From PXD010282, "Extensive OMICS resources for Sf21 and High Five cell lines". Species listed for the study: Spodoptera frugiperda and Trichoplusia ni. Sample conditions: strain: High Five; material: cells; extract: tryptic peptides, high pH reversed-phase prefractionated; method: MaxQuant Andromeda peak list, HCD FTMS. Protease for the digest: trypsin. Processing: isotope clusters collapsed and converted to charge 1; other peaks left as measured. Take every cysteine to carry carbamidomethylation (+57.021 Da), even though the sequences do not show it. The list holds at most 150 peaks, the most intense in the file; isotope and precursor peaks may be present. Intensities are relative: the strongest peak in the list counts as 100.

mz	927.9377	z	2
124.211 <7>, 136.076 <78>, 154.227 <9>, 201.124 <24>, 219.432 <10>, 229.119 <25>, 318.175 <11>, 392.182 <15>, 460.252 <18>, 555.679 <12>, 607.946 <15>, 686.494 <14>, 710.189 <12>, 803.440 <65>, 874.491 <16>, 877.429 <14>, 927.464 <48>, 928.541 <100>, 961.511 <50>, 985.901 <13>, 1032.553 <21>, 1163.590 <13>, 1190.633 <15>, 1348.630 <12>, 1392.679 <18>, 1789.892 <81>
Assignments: 318.175 y3 +GNK, 460.252 y5 +AA, 803.440 y8 +PVF, 961.511 y10 +SA, 1032.553 y11 +A, 1163.590 y12 +M, 229.119 b2 +DI, 392.182 b3 +Y, 201.124 a2, 136.076 imm(Y)
Interpretation: DIYAGGDMASAPVFAAGNK - very high, 99%
Formula: C81H123N21O27S | Calculated monoisotopic mass: 1853.8618 Da | Share of listed intensity explained: 45% | Protein: Apoptosis-inducing factor 3-like isoform X1 (LOC113503050, A0A7E5WIY0) | Residues: 470-488 | Order not fixed by the main ion series: D1-I2, A4-D7, S10-A11, P12-F14, G17-K19